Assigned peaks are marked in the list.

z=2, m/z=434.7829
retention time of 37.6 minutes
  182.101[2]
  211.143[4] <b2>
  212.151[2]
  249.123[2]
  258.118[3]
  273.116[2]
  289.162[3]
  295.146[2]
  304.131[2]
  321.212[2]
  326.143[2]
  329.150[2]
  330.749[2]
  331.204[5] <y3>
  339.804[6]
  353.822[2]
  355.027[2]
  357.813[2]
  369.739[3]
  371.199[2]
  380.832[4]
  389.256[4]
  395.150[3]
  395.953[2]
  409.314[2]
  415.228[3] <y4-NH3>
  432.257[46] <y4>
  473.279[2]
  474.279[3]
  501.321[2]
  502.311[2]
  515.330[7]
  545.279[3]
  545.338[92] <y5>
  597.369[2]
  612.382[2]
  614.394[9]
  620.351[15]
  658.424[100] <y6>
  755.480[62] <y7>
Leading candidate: LPLLTVGR
Probability correct: 0.99
Modifications: none | Monoisotopic mass: 867.5542 Da | Intensity explained: 75% | Backbone bonds with an ion: 5 of 7 | From protein: Methyltransferase (CCNA_01069, A0A0H3C8J9) | Protein's organism: Caulobacter vibrioides

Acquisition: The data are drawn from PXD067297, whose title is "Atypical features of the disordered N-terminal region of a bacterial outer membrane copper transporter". Derived from Caulobacter vibrioides NA1000. Conditions of this sample: strain: NA1000; medium: PYE. Cleaved with trypsin. Instrument = timsTOF Pro.